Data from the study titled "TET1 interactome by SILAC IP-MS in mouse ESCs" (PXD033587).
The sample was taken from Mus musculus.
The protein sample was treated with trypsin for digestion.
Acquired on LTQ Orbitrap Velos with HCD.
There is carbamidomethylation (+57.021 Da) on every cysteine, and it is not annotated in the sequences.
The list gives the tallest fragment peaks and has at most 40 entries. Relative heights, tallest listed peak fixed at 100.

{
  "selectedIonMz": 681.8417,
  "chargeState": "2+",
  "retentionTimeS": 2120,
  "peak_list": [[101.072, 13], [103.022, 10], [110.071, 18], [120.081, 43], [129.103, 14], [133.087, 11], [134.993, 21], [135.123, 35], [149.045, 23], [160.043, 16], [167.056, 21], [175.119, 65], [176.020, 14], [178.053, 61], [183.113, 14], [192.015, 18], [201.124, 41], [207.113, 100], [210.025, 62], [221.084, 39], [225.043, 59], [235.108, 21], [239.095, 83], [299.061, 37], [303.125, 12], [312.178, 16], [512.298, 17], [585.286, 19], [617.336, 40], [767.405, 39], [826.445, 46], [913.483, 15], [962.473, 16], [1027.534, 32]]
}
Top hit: SFTNSSNLTVHR [99%]
Modified residues: none
Precursor error: +0.1 ppm
Bond coverage: 7 of 11
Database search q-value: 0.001
Source protein: Zinc finger protein 296 (Znf296, E9Q6W4)
Location: 368-379
Organism: Mus musculus
Measured neutral mass: 1361.669 Da
Order not shown by the fragments: S1-F2, S6-L8, T9-V10
Fragment matches: 207.113 a2, 175.119 y1, 826.445 y7, 120.081 imm(F), 1027.534 y9, 235.108 b2, 110.071 imm(H), 512.298 y4, 312.178 y2, 913.483 y8